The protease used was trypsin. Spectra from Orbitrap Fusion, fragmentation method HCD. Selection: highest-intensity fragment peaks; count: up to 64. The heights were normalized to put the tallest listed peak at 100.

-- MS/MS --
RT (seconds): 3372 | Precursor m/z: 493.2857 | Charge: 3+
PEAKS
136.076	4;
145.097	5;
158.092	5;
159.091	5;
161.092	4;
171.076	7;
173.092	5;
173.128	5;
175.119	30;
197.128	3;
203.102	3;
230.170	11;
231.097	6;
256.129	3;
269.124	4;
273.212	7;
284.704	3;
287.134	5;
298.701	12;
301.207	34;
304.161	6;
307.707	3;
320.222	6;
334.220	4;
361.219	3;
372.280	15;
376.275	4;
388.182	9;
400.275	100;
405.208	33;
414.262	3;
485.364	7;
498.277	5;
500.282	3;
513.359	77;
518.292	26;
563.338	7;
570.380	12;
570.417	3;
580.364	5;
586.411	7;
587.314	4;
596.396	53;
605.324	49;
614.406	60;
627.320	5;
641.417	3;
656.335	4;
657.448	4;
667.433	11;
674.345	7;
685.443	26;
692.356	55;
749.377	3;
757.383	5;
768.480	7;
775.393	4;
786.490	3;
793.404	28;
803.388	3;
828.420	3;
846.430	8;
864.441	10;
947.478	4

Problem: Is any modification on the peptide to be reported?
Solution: Yes, the peptide has a TMT 6/10/11-plex tag on the N-terminus.

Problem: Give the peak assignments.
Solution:
145.10  internal TA-CO
158.09  y1-NH3
173.09  internal TA
175.12  y1
203.10  internal TE-CO
230.17  intact tag
231.10  internal TE
273.21  a1
287.13  y2-NH3
301.21  b1
304.16  y2
372.28  a2
388.18  y3-NH3
400.28  b2
405.21  y3
485.36  a3
500.28  y4-H2O
513.36  b3
518.29  y4
586.41  a4
587.31  y5-H2O
596.40  b4-H2O
605.32  y5
614.41  b4
657.45  a5
667.43  b5-H2O
674.35  y6-H2O
685.44  b5
692.36  y6
768.48  b6-H2O
775.39  y7-H2O
786.49  b6
793.40  y7
846.43  y8-H2O
864.44  y8
947.48  y9-H2O

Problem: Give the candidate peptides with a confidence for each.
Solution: [TMT6plex]-AVLTATSSLTER
Confidence: secure, 99%
Probable co-eluting peptide: [TMT6plex]-AVYWVEHVSR (3+, m/z 492.27): y3 361.22, y4 498.28, b3 563.34, y5 627.32